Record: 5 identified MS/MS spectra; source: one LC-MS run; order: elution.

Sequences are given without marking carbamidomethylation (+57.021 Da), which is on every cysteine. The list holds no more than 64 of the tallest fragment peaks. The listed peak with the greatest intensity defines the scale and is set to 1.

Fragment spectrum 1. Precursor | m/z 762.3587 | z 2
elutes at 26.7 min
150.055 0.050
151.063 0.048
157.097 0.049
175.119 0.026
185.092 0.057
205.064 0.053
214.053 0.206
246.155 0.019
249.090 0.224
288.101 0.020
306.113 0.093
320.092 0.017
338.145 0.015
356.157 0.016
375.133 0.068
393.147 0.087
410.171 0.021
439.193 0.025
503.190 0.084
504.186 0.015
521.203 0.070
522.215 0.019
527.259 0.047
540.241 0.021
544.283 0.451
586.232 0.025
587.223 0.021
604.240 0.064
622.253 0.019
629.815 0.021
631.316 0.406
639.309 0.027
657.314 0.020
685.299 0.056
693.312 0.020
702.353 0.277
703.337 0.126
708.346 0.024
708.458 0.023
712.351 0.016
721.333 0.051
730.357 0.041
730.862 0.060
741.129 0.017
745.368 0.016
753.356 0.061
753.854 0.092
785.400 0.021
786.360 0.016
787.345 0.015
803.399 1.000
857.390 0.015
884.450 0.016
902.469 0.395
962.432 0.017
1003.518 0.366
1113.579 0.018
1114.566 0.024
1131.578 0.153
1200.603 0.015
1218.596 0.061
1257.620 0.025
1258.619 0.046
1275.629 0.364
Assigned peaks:
803.399,y8
544.283,y5
631.316,y6
902.469,y9
1003.518,y10
1275.629,y13
702.353,y7
249.090,b2
1131.578,y11
306.113,b3
753.854,parent-NH3²⁺
393.147,b4
503.190,b5-H2O
521.203,b5
375.133,b4-H2O
604.240,b6-H2O
1218.596,y12
753.356,parent-H2O²⁺
730.862,parent-CH4SO²⁺ M+1
185.092,b2-CH4SO
205.064,internal-M(ox)G
527.259,y5-NH3
730.357,parent-CH4SO²⁺
175.119,y1
1257.620,y13-H2O
288.101,b3-H2O
622.253,b6
246.155,y2
962.432,b10-H2O
884.450,y9-H2O
1200.603,y12-H2O
Putative peptide: TM(ox)GSQTVTASPSNAR (firm, 99%)

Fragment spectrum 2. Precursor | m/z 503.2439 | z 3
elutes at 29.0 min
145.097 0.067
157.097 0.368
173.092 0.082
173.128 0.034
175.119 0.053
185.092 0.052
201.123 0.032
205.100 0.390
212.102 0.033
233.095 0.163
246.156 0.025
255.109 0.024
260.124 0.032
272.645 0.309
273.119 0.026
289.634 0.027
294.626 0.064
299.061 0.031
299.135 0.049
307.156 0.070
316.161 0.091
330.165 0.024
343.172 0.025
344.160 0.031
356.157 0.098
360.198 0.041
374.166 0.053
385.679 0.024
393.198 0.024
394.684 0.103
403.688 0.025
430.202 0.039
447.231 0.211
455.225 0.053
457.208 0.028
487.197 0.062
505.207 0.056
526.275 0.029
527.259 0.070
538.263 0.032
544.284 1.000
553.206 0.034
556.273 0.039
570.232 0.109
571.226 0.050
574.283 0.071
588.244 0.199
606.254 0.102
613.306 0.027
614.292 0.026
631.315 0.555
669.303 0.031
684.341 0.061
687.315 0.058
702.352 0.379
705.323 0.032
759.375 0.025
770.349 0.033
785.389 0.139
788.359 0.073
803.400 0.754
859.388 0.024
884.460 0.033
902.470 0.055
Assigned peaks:
544.284,y5
803.400,y8
631.315,y6
205.100,a2
702.352,y7
157.097,internal-SP-CO
272.645,y5²⁺
447.231,y4
588.244,b6-H2O
233.095,b2
785.389,y8-H2O
606.254,b6
316.161,y6²⁺
173.092,internal-TA
788.359,b8-H2O
527.259,y5-NH3
307.156,y6-H2O²⁺
145.097,internal-TA-CO
487.197,b5-H2O
684.341,y7-H2O
687.315,b7-H2O
505.207,b5
902.470,y9
374.166,internal-GSQT
175.119,y1
185.092,internal-SP
299.135,internal-PSN
360.198,y3
430.202,y4-NH3
173.128,internal-TV-CO
884.460,y9-H2O
201.123,internal-TV
705.323,b7
260.124,internal-TAS
526.275,y5-H2O
613.306,y6-H2O
273.119,internal-GSQ
614.292,y6-NH3
246.156,y2
343.172,y3-NH3
393.198,y8-H2O²⁺
255.109,internal-GSQ-H2O
Putative peptide: TMGSQTVTASPSNAR (firm, 99%)

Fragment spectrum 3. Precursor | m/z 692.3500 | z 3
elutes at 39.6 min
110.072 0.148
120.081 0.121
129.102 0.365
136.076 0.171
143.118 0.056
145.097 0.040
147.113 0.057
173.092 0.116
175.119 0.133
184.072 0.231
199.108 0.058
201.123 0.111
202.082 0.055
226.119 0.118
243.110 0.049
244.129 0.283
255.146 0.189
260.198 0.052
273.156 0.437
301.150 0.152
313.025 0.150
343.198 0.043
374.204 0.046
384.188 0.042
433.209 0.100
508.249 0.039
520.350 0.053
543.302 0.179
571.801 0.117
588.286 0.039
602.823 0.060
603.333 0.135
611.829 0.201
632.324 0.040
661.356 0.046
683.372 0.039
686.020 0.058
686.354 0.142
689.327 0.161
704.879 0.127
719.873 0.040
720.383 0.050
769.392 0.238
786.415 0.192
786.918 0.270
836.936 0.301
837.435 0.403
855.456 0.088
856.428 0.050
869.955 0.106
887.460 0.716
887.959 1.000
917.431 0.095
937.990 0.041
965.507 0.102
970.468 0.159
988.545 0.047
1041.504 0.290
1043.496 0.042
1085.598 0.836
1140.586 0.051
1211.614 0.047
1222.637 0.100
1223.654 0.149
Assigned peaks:
887.959,y16²⁺ M+1
1085.598,y10
887.460,y16²⁺
273.156,a4
837.435,y15²⁺ M+1
836.936,y15²⁺
244.129,internal-SGV
786.918,y14²⁺ M+1
184.072,b3-H2O
611.829,y11²⁺
786.415,y14²⁺
543.302,y10²⁺
136.076,Imm-Y
301.150,b4
110.072,Imm-H
686.354,parent-NH3³⁺
175.119,y1
704.879,y13²⁺
226.119,internal-SGV-H2O
965.507,y18²⁺
1222.637,y11
602.823,y11-H2O²⁺
686.020,parent-H2O³⁺
202.082,b3
988.545,y9
661.356,y12²⁺
384.188,b5-H2O
Putative peptide: GSGVTTYSVHPGTVQSELVR at M+1 (good, 90%)

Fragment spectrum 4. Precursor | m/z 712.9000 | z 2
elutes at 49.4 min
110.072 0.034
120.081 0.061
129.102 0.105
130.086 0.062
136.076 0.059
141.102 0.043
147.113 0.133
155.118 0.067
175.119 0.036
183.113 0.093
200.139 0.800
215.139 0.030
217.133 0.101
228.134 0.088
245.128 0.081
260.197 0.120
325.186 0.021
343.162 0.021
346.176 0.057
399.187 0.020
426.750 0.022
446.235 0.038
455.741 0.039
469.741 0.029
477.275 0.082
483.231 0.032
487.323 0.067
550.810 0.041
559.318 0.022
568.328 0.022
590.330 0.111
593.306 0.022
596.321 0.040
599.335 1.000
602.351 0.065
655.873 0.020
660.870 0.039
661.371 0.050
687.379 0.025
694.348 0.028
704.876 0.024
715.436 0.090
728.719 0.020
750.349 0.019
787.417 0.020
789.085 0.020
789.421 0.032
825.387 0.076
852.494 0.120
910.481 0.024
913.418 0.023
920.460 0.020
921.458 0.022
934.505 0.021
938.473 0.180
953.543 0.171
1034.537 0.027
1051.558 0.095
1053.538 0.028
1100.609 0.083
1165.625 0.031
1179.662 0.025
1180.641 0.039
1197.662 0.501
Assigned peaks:
599.335,y10²⁺
200.139,a2
1197.662,y10
938.473,b8
953.543,y8
147.113,y1
852.494,y7
260.197,y2
590.330,y10-H2O²⁺
129.102,y1-H2O
217.133,internal-PF-CO
715.436,y6
228.134,b2
1100.609,y9
477.275,y8²⁺
245.128,internal-PF
487.323,y4
602.351,y5
130.086,y1-NH3
120.081,Imm-F
346.176,internal-PFT
550.810,y9²⁺
596.321,internal-PFTHL
1180.641,y10-NH3
110.072,Imm-H
469.741,b8²⁺
1179.662,y10-H2O
910.481,a8
426.750,y7²⁺
921.458,b8-H2O M+1
325.186,b3
343.162,internal-LDN
920.460,b8-H2O
655.873,y11²⁺
Putative peptide: NIPFTHLDNILK (firm, 98%)

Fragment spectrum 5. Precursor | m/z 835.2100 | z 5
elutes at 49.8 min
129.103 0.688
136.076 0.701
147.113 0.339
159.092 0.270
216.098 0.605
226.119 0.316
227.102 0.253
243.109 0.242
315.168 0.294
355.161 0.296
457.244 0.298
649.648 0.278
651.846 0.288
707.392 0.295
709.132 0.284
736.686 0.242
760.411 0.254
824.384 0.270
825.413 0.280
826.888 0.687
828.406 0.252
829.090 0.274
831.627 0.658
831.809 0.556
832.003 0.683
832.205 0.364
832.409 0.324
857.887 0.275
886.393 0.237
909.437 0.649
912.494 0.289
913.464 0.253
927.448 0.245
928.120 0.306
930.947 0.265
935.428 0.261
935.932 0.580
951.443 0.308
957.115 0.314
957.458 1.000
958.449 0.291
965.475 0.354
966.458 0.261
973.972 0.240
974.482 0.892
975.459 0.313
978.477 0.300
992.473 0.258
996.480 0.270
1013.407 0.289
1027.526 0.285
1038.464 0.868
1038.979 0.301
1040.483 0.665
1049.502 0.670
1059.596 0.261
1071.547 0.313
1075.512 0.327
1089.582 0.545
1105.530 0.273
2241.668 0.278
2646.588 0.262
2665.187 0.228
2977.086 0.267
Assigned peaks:
957.458,b25³⁺
136.076,Imm-Y
129.103,y1-H2O
832.003,parent-NH3⁵⁺ M+1
1049.502,b18²⁺
1040.483,b18-H2O²⁺
216.098,b2
935.932,b16²⁺
831.809,parent-NH3⁵⁺
832.205,parent-NH3⁵⁺ M+2
965.475,y16-NH3²⁺
147.113,y1
1075.512,b28³⁺
832.409,parent-NH3⁵⁺ M+3
457.244,y3
355.161,internal-PQE
707.392,y5
315.168,b3
651.846,y10²⁺
825.413,y13²⁺
649.648,y16³⁺
857.887,b14²⁺
992.473,b17²⁺
973.972,y16²⁺
886.393,b15²⁺
Putative peptide: NTVHDQ(deam)EHIMEHLEGVINKPEAEMSPQELQLHYFK (good, 85%); other (speculative, 15%)

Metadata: This sample is of Homo sapiens origin. The digesting enzyme was trypsin. Fragmentation technique: HCD.